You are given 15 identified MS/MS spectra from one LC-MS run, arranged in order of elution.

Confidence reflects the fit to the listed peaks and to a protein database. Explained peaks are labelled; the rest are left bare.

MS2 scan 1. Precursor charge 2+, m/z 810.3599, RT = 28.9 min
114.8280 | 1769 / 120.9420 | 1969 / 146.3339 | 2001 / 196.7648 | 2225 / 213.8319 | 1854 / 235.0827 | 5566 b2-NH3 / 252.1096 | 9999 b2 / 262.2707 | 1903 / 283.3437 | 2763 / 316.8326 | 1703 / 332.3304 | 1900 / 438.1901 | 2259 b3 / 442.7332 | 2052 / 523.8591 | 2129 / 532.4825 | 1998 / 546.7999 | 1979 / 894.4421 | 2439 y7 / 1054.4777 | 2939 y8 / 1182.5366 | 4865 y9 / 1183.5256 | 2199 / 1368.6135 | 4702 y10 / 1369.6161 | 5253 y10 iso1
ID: NHWQC[+57.0215]QYSNNIR [90%]
Calculated mass: 1618.7059 Da; Precursor mass error: -0.4 ppm; Explained intensity: 57%; Bonds covered: 4 of 11; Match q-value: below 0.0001

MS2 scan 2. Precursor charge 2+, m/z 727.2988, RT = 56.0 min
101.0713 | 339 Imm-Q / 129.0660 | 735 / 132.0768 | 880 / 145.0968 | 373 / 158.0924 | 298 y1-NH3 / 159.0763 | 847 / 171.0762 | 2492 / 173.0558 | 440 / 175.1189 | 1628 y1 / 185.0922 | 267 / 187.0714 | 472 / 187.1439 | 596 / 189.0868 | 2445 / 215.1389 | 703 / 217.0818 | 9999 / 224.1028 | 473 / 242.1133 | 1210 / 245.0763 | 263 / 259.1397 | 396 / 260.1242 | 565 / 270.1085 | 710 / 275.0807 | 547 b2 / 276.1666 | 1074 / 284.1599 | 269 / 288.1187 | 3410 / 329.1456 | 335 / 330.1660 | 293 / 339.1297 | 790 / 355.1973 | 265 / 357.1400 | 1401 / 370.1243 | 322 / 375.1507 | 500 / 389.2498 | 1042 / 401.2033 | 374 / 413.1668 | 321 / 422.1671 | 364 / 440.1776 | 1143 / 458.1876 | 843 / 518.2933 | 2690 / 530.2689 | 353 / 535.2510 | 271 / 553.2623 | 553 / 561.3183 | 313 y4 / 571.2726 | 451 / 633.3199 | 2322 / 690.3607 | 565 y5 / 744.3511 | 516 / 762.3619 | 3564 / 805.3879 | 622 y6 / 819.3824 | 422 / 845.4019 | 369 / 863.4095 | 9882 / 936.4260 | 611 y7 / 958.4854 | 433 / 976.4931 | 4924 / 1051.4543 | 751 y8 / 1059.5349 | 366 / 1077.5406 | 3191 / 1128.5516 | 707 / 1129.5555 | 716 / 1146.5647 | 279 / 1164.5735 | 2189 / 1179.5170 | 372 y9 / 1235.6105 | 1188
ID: NC[+57.0215]QDMDEC[+57.0215]LIR [90%]
Calculated mass: 1452.5796 Da; Precursor mass error: +2.4 ppm; Explained intensity: 8%; Bonds covered: 7 of 10; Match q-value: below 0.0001

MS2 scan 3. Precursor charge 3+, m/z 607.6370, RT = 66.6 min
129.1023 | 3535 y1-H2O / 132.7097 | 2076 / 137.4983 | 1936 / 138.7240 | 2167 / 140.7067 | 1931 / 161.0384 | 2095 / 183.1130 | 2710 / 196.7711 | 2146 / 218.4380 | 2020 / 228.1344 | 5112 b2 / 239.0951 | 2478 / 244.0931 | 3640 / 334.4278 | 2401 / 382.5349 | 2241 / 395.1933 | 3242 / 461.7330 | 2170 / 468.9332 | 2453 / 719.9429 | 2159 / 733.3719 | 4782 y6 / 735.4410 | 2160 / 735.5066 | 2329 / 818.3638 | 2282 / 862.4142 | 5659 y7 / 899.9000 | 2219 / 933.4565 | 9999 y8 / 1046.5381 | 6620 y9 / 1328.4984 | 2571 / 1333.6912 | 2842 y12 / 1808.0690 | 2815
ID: INEMTSVLAEEEEKAK [90%]
Calculated mass: 1819.8873 Da; Precursor mass error: +1.0 ppm; Explained intensity: 42%; Bonds covered: 6 of 15; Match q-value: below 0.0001

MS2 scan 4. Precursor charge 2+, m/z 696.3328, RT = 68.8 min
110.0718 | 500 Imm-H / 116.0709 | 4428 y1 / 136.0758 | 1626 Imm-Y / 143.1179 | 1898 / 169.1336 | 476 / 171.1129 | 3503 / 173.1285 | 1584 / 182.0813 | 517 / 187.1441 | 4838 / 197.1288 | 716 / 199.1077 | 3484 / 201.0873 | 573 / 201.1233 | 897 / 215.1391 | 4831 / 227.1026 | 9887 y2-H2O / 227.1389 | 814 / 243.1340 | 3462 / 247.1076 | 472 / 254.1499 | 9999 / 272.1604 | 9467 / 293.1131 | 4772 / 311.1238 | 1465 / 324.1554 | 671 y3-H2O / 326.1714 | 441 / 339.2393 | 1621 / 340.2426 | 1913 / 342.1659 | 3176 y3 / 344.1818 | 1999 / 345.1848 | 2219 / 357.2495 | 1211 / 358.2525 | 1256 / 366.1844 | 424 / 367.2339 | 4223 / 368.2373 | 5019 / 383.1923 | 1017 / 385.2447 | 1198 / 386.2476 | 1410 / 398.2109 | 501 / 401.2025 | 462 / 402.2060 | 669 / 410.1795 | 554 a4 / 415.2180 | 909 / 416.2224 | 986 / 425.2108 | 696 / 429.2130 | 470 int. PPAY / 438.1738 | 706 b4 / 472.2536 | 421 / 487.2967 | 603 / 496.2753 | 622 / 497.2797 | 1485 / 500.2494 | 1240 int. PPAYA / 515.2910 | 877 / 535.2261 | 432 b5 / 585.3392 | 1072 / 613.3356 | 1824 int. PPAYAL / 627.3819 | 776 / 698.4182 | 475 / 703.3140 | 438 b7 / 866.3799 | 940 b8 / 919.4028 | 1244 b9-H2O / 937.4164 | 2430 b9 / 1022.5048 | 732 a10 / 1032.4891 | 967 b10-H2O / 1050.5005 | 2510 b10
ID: EGNHPPAYALPEP [99%]
Calculated mass: 1390.6517 Da; Precursor mass error: -0.5 ppm; Explained intensity: 28%; Bonds covered: 7 of 12; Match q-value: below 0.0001

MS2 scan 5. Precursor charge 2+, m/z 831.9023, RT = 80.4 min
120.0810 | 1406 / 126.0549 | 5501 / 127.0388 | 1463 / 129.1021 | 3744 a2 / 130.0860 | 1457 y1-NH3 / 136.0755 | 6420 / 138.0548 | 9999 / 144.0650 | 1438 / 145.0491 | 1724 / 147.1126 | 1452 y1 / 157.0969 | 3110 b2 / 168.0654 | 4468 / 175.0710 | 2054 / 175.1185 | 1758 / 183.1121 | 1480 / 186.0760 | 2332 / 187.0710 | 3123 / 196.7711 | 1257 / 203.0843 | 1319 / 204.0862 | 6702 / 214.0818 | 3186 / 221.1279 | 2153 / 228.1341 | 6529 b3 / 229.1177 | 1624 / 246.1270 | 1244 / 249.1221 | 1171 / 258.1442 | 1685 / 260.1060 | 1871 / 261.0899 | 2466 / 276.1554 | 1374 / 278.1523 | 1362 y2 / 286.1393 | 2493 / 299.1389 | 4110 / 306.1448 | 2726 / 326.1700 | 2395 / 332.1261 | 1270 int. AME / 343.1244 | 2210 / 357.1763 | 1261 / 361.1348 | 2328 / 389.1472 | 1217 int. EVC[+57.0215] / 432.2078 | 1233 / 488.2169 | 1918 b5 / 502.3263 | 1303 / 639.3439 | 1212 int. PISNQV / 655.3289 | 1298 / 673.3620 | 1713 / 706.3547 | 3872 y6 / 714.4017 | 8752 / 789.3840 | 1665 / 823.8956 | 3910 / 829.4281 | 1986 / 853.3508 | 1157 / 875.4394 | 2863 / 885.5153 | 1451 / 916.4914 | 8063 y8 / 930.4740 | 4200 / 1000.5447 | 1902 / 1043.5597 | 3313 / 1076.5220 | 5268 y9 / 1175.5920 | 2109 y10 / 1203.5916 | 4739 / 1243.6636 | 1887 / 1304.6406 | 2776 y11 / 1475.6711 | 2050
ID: GVAMEVC[+57.0215]PISNQVMK [99%]
Calculated mass: 1661.7939 Da; Precursor mass error: -2.3 ppm; Explained intensity: 26%; Bonds covered: 9 of 14; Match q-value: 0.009
Likely co-fragmented peptide: SSGEVC[+57.0215]ITDPDLIEK/2 at m/z 831.90, with 175.0710 (b2), 276.1554 (y2), 361.1348 (b4), 502.3263 (y4), 714.4017 (y6), 829.4281 (y7), 930.4740 (y8), 1043.5597 (y9), 1203.5916 (y10)

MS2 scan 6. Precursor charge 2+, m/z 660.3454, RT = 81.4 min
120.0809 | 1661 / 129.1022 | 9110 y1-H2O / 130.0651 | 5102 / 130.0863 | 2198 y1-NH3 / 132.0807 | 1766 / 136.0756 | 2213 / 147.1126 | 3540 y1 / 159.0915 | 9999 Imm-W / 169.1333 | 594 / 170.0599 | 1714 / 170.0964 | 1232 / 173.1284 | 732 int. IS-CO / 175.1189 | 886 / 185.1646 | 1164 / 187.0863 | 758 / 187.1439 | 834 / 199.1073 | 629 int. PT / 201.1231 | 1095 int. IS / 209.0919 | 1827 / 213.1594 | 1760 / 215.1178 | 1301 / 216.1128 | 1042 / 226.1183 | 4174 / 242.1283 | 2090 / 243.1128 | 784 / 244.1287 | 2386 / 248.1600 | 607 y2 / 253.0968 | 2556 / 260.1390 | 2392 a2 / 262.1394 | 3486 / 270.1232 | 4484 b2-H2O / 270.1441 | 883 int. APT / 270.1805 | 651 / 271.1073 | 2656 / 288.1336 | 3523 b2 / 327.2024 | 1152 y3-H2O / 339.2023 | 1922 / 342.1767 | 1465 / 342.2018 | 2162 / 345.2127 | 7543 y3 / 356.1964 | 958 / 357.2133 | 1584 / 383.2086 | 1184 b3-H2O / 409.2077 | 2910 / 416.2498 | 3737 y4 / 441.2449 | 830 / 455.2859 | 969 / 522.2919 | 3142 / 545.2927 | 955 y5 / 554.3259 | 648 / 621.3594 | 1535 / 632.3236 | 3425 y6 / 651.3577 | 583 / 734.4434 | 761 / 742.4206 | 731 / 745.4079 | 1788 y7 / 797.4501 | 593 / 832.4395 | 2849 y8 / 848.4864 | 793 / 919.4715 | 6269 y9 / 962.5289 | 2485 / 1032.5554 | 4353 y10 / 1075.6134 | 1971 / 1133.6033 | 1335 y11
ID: WTISSLSEAPTK [99%]
Calculated mass: 1318.6769 Da; Precursor mass error: -0.5 ppm; Explained intensity: 52%; Bonds covered: 11 of 11; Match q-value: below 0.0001
Likely co-fragmented peptide: DKLNNLVLFDK/2 at m/z 659.87, with 244.1287 (b2), 262.1394 (y2), 357.2133 (b3), 409.2077 (y3), 522.2919 (y4), 621.3594 (y5), 734.4434 (y6), 797.4501 (b7), 848.4864 (y7), 962.5289 (y8), 1075.6134 (y9)

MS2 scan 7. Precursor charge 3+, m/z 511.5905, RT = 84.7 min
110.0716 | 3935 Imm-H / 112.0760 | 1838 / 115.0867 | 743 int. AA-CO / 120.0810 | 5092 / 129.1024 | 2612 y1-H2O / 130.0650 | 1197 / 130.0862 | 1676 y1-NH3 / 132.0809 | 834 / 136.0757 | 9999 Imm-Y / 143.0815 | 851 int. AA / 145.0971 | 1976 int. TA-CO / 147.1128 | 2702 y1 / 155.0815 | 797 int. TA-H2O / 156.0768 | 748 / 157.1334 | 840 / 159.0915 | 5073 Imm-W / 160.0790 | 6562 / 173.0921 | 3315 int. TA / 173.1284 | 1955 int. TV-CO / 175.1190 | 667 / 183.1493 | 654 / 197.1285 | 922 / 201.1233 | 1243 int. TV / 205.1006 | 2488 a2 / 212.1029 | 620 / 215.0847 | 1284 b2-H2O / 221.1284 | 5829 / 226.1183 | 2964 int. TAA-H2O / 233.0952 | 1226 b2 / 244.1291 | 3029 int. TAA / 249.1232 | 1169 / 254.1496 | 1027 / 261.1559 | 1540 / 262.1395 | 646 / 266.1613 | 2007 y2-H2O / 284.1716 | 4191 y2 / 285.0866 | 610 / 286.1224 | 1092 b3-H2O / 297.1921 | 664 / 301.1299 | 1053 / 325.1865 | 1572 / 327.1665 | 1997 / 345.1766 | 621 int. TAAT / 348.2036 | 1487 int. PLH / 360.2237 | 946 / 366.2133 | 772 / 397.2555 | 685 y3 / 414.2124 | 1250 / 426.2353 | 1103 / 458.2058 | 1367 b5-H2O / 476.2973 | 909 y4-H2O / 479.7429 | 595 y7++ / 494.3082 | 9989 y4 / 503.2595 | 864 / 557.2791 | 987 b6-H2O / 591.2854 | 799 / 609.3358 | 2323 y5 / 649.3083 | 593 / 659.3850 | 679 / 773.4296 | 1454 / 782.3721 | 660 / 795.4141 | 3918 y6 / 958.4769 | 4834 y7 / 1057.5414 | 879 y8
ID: MTAATVYWDPLHK [99%]
Calculated mass: 1531.7493 Da; Precursor mass error: +0.2 ppm; Explained intensity: 65%; Bonds covered: 9 of 12; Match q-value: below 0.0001

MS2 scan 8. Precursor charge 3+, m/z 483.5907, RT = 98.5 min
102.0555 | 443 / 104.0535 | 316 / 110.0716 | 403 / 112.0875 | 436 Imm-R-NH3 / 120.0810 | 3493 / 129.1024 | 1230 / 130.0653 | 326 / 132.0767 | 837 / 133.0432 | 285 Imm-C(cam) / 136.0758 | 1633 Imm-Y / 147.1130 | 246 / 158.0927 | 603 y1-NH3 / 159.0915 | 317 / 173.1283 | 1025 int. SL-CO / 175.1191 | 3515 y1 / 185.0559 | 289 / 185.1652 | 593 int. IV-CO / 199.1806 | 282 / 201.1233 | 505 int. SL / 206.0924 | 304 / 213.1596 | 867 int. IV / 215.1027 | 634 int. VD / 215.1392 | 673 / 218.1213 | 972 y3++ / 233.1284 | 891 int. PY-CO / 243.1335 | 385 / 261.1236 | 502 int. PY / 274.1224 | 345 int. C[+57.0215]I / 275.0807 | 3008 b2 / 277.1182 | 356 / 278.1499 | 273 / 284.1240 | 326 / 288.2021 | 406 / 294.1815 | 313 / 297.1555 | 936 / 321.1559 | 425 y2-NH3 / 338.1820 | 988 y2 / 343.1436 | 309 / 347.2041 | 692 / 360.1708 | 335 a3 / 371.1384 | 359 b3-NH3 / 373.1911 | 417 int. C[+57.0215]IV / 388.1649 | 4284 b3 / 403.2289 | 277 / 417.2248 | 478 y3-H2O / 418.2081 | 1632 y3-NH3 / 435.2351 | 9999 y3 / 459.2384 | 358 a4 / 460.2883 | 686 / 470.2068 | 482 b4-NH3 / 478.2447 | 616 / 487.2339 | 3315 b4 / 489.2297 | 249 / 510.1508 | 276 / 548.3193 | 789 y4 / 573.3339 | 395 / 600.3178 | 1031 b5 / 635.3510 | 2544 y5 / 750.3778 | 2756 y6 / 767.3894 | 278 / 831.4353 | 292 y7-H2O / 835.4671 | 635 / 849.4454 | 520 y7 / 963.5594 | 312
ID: NC[+57.0215]IVIVDSLPYR [99%]
Calculated mass: 1447.7493 Da; Precursor mass error: +0.6 ppm; Explained intensity: 74%; Bonds covered: 10 of 11; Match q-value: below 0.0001

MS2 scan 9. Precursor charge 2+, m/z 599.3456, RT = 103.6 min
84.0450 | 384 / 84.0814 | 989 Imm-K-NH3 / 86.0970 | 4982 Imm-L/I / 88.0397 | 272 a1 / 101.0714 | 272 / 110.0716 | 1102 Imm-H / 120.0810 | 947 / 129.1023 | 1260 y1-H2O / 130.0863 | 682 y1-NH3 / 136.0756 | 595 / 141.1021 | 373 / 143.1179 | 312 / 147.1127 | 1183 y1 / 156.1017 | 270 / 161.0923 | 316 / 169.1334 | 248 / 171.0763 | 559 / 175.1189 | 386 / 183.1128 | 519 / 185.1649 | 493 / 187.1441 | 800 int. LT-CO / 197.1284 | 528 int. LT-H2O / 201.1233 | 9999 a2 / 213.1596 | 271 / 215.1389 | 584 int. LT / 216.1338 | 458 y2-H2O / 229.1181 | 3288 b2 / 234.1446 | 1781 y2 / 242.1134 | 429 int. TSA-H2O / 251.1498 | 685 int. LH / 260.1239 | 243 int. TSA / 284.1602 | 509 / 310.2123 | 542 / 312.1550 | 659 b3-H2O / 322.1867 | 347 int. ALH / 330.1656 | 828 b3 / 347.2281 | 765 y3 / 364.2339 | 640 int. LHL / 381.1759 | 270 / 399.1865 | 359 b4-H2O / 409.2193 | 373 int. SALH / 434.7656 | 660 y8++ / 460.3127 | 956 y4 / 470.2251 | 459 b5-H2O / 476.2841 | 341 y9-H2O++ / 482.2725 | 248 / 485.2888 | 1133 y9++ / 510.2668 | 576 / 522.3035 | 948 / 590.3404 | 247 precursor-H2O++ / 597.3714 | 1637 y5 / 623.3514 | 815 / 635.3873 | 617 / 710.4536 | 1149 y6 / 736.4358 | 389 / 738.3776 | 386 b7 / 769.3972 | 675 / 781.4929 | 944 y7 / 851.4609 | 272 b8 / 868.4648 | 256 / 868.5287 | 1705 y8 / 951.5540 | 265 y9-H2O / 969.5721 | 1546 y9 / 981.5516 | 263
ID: DLTSALHLLSK [99%]
Calculated mass: 1196.6765 Da; Precursor mass error: +0.1 ppm; Explained intensity: 79%; Bonds covered: 9 of 10; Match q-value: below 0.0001

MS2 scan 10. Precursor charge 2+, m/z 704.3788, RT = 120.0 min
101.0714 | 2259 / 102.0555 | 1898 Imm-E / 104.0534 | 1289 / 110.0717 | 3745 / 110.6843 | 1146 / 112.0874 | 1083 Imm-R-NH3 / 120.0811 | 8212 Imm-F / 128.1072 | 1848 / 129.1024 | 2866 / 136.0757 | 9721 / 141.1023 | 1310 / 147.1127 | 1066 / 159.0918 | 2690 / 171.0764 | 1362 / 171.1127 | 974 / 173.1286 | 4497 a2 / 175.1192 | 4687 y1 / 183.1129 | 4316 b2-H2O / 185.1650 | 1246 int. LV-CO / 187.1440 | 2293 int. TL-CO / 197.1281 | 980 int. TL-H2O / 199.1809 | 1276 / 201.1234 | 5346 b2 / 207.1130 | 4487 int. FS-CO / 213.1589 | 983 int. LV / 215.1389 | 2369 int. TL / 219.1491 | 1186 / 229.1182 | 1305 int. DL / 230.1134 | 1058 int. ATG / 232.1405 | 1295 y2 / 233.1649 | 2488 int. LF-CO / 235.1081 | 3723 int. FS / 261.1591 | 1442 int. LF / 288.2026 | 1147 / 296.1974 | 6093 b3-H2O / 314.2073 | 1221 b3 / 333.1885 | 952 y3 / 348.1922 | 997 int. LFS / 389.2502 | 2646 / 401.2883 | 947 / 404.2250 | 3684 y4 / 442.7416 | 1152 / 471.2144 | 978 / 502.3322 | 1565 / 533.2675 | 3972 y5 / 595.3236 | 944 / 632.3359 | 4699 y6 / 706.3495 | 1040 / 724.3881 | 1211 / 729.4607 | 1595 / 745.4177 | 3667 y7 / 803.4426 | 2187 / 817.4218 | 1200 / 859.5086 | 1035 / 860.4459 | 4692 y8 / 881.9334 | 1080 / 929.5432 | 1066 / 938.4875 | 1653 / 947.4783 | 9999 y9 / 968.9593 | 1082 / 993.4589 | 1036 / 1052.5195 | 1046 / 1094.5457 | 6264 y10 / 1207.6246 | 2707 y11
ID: VTLFSDLVEATGR [99%]
Calculated mass: 1406.7405 Da; Precursor mass error: +1.8 ppm; Explained intensity: 64%; Bonds covered: 11 of 12; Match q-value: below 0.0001

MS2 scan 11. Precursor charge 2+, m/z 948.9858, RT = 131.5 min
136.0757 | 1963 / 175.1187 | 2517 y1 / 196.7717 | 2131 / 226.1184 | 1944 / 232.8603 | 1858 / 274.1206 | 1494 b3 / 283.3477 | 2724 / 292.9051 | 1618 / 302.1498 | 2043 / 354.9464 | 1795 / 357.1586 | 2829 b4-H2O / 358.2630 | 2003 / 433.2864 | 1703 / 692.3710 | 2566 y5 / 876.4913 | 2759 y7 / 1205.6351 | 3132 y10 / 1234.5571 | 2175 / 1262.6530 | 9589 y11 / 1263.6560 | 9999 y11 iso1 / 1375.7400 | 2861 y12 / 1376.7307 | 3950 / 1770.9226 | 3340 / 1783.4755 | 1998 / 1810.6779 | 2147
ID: MAATFIGNNTAIQEIFR [90%]
Calculated mass: 1895.9564 Da; Precursor mass error: +0.4 ppm; Explained intensity: 53%; Bonds covered: 7 of 16; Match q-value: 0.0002

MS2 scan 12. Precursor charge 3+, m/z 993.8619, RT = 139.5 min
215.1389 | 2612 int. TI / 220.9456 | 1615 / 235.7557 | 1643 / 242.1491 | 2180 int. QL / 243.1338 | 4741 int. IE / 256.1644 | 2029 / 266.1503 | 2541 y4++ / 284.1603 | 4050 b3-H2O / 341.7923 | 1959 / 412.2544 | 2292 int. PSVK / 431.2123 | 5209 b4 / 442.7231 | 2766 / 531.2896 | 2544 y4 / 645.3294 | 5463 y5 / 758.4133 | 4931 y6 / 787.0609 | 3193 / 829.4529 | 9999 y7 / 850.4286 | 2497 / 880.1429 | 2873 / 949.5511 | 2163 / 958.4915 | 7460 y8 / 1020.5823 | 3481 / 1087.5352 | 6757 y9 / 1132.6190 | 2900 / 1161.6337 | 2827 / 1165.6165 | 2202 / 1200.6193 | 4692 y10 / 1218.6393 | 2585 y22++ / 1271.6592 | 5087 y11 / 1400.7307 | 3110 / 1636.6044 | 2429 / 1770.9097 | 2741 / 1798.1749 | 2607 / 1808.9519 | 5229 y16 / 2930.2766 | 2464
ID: STIELDTPSVKPAQLQALEEAINENIR [90%]
Calculated mass: 2978.5560 Da; Precursor mass error: +2.6 ppm; Explained intensity: 63%; Bonds covered: 11 of 26; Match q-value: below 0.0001

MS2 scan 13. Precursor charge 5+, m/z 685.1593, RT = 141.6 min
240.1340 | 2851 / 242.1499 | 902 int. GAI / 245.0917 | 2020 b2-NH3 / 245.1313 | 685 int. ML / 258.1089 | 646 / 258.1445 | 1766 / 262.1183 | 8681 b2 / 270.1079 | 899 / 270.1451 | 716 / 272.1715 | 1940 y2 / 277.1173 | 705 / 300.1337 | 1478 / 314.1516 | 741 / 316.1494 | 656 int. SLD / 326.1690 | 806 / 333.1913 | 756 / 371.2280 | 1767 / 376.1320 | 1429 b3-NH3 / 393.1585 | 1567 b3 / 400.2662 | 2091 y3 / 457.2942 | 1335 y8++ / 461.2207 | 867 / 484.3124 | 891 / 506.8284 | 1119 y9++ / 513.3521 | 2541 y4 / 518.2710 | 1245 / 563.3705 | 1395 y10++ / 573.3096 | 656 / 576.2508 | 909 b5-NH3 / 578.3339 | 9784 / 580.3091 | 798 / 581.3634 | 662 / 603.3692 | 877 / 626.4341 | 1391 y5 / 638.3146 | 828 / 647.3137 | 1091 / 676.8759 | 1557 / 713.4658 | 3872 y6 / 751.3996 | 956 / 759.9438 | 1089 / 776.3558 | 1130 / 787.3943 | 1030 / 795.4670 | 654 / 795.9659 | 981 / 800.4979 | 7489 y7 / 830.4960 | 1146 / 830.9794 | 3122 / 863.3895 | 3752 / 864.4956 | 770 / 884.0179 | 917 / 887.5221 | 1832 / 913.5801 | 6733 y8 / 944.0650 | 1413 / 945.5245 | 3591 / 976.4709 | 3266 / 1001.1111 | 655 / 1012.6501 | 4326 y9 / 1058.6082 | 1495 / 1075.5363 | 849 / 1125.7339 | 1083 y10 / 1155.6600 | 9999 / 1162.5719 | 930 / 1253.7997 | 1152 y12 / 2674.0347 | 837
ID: FNMLSLDDEDKPHNPMVNAGAIVISSLIKPR [90%]
Calculated mass: 3420.7534 Da; Precursor mass error: +2.0 ppm; Explained intensity: 42%; Bonds covered: 12 of 30; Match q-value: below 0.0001
Likely co-fragmented peptide: NTPLDNLTELLK/2 at m/z 685.88, with 603.3692 (y5), 830.4960 (y7), 945.5245 (y8), 1058.6082 (y9), 1155.6600 (y10)

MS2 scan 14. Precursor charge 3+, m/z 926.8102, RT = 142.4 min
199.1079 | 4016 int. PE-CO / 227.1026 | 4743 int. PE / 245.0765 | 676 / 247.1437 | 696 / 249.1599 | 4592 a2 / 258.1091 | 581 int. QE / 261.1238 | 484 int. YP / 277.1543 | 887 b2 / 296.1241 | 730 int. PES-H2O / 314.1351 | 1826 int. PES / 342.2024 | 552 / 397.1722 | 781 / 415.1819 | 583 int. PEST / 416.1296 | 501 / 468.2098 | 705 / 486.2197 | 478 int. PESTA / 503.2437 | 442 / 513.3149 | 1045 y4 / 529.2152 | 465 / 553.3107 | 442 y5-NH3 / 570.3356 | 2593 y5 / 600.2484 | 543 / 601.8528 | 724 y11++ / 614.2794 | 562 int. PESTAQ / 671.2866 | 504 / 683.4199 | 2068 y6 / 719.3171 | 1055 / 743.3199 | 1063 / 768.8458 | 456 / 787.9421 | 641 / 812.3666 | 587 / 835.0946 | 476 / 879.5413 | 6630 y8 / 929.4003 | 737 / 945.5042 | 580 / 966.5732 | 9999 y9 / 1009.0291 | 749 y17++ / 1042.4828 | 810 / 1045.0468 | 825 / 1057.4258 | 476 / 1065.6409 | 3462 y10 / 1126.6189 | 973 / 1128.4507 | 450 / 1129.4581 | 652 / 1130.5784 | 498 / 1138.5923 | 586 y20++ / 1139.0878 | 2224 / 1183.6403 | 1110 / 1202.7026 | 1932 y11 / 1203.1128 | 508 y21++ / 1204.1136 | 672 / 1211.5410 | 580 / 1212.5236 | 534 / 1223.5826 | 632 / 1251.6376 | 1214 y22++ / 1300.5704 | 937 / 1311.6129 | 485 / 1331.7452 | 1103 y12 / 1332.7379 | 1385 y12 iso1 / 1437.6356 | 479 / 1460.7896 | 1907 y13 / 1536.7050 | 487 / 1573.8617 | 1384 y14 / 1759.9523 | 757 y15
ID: LYPESTAQEWIEEHVSPVLGPLQR [99%]
Calculated mass: 2777.4024 Da; Precursor mass error: +2.3 ppm; Explained intensity: 70%; Bonds covered: 15 of 23; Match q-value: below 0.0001

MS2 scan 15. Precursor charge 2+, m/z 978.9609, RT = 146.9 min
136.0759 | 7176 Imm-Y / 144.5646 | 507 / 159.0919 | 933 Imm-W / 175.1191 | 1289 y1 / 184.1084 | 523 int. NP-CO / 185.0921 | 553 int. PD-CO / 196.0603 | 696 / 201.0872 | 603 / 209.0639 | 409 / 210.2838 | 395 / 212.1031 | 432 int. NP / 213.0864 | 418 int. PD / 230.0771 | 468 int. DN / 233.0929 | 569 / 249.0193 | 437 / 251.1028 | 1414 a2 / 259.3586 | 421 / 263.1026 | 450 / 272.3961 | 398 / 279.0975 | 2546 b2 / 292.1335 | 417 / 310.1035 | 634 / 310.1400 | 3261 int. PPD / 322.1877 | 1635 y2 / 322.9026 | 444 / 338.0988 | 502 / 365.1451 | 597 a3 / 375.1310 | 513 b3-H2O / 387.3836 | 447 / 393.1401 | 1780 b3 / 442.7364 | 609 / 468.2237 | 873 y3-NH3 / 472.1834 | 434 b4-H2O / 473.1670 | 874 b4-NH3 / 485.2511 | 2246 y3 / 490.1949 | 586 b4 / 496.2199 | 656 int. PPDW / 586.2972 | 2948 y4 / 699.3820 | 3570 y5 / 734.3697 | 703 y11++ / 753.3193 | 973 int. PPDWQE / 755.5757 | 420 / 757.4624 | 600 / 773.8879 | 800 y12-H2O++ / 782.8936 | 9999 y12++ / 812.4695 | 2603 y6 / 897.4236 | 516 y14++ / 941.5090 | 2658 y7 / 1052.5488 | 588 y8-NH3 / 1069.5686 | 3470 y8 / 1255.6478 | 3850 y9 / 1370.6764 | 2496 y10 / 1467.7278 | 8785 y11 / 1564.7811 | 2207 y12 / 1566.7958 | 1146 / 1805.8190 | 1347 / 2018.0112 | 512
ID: YDNPPDWQEILTYFR [99%]
Calculated mass: 1955.9054 Da; Precursor mass error: +1.0 ppm; Explained intensity: 86%; Bonds covered: 14 of 14; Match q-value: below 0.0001

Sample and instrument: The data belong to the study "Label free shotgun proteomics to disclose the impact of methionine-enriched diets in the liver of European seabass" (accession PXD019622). The specimen is from Dicentrarchus labrax. Liver protein extracted in urea/thiourea/CHAPS, 2-D cleanup, SP3 preparation, Trypsin/LysC digestion; nanoLC on 50 cm C18 EASY-Spray column coupled to Q Exactive, positive DDA top-10 HCD; TOP3 precursor-intensity label-free quantification. Sample conditions: material: liver; time: 85 days of feeding. Enzymatic digestion was performed using trypsin. Source instrument: Q Exactive.